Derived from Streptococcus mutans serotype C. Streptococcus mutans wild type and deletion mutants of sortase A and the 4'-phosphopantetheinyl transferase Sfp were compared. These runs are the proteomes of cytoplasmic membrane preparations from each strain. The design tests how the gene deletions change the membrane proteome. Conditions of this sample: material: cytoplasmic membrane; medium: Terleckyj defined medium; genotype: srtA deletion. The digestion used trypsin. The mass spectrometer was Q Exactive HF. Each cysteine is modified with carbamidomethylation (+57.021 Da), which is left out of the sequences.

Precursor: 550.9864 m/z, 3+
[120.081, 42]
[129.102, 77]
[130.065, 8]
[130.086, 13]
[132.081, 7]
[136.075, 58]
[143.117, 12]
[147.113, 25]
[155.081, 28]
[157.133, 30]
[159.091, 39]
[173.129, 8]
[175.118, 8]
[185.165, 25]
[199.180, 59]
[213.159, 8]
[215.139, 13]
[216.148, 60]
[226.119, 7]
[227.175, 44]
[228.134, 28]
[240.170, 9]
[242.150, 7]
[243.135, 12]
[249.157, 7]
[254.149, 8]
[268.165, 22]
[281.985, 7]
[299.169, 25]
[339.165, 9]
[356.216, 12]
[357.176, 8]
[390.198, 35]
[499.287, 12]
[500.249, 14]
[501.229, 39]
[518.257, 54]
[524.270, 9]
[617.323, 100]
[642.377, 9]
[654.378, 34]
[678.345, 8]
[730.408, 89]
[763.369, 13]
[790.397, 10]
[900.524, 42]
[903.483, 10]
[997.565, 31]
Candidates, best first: {"LLELNAPGIIVQNEK": "firm"}
Modifications: none; Monoisotopic mass: 1649.9352 Da; Error: +1.3 ppm; Intensity explained: 67%; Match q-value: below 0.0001; Protein match: DNA-directed RNA polymerase subunit beta' (rpoC, Q8DS47); Measured neutral mass: 1649.937 Da; Order not fixed by the main ion series: L4-A6, P7-I9, N13-E14
Fragment assignments:
[120.081, 42] ?
[129.102, 77] y1-H2O
[130.065, 8] ?
[130.086, 13] y1-NH3
[132.081, 7] ?
[136.075, 58] ?
[143.117, 12] ?
[147.113, 25] y1
[155.081, 28] int(PG)
[157.133, 30] ?
[159.091, 39] ?
[173.129, 8] ?
[175.118, 8] ?
[185.165, 25] int(IV-CO)
[199.180, 59] a2
[213.159, 8] int(IV)
[215.139, 13] int(LE-CO)
[216.148, 60] ?
[226.119, 7] int(APG)
[227.175, 44] b2
[228.134, 28] int(LN)
[240.170, 9] ?
[242.150, 7] ?
[243.135, 12] int(LE)
[249.157, 7] ?
[254.149, 8] ?
[268.165, 22] int(PGI)
[281.985, 7] ?
[299.169, 25] int(LNA)
[339.165, 9] int(ELN-H2O)
[356.216, 12] b3
[357.176, 8] int(ELN)
[390.198, 35] y3
[499.287, 12] y9^2
[500.249, 14] y4-H2O
[501.229, 39] y4-NH3
[518.257, 54] y4
[524.270, 9] ?
[617.323, 100] y5
[642.377, 9] ?
[654.378, 34] b6
[678.345, 8] ?
[730.408, 89] y6
[763.369, 13] ?
[790.397, 10] ?
[900.524, 42] ?
[903.483, 10] ?
[997.565, 31] y9